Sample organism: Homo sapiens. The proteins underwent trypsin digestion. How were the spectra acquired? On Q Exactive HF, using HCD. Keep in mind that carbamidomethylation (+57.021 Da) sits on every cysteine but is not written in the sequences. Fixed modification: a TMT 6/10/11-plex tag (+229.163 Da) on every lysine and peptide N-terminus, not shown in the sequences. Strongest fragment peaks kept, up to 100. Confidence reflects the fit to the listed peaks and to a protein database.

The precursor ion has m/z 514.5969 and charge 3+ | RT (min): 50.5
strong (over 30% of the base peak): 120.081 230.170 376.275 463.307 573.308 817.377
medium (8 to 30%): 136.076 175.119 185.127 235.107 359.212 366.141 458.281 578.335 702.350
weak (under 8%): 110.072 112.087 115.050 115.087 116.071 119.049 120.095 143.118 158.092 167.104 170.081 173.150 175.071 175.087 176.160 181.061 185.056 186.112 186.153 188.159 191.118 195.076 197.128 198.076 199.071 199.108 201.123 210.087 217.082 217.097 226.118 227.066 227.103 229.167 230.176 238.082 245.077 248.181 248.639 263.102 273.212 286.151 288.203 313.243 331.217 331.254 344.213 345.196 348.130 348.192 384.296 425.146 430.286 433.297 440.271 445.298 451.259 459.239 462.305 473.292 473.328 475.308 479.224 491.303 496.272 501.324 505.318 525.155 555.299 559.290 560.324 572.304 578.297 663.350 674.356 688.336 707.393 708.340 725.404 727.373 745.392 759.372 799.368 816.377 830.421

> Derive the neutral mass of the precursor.
Subtract 1.00728 from the m/z and multiply the result by 3: 1540.769 Da.

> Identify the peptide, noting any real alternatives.
  EVDEDFDSK [99%]

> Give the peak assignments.
immonium F 120.081
int DE-CO 217.082
int DE-H2O 227.066
intact tag 230.170
int DF-CO 235.107
int DE 245.077
int DF 263.102
a(1) 331.217
b(1) 359.212
y(1) 376.275
a(2) 430.286
b(2)-H2O 440.271
y(2)-H2O 445.298
b(2) 458.281
y(2) 463.307
b(3)-H2O 555.299
y(3)-H2O 560.324
b(3) 573.308
y(3) 578.335
a(4) 674.356
b(4) 702.350
y(4)-H2O 707.393
y(4) 725.404
b(5)-H2O 799.368
b(5) 817.377

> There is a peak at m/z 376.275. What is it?
The ion at m/z 376.275 is y(1), corresponding to the last residue (K), charge 1+.

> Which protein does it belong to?
EF-hand domain-containing protein D2 (EFHD2, Q96C19), residues 139 to 147.